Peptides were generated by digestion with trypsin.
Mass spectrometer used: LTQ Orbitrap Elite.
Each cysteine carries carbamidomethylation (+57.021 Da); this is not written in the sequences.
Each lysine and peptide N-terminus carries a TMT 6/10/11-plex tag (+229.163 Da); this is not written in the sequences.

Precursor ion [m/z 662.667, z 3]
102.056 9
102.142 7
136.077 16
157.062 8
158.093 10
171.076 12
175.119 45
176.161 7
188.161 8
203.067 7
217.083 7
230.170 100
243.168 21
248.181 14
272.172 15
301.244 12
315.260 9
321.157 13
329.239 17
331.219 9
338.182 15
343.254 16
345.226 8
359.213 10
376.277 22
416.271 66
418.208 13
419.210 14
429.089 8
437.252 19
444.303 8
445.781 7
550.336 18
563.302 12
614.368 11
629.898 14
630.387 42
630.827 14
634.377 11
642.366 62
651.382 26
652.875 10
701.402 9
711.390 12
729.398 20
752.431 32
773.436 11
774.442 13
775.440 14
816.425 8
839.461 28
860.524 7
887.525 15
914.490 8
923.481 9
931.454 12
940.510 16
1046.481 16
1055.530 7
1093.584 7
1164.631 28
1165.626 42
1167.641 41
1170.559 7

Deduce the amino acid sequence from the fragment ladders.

The precursor ion at m/z 662.667 carries charge 3+, so its neutral mass is 1984.979 Da.

y ions, from the C-terminus, starting at water plus a proton (19.018):
y1 175.119: +156.101 = R
y2 338.182: +163.063 = Y
y3 437.252: +99.070 = V
y4 550.336: +113.084 = L/I
y5 651.382: +101.046 = T
y6 752.431: +101.049 = T
y7 839.461: +87.030 = S
y8 940.510: +101.049 = T
y9 1055.530: +115.020 = D
y10 1170.559: +115.029 = D
Delta mass, final y ion to intact peptide (MH+): 815.43 = a stretch of undetermined residues

b series from the N-terminal end, starting value H+ (1.007):
b1 329.239: +328.232 = V with the terminal +229.16
b2 416.271: +87.032 = S
b4 642.366: +226.095 = a gap that could be E + P
b5 729.398: +87.032 = S
b6 816.425: +87.027 = S
b7 931.454: +115.029 = D
b8 1046.481: +115.027 = D

So far the sequence reads VS[226.095]SSDDTSTTLVYR, with masses in place of the unread parts. Each L may be isoleucine.

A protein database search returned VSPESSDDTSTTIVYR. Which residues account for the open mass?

Gap 226.095 -> PE (226.095)
Peptide mass: 1984.979 Da (calculated).

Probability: 99%
Peak identities:
102.06: Imm-E
136.08: Imm-Y
158.09: y1-NH3
175.12: y1
203.07: internal-SD
217.08: internal-ES
230.17: intact tag
301.24: a1
321.16: y2-NH3
329.24: b1
338.18: y2
416.27: b2
437.25: y3
550.34: y4
614.37: a4
642.37: b4
651.38: y5
701.40: a5
711.39: b5-H2O
729.40: b5
752.43: y6
816.43: b6
839.46: y7
923.48: y8-NH3
931.45: b7
940.51: y8
1046.48: b8
1055.53: y9
1170.56: y10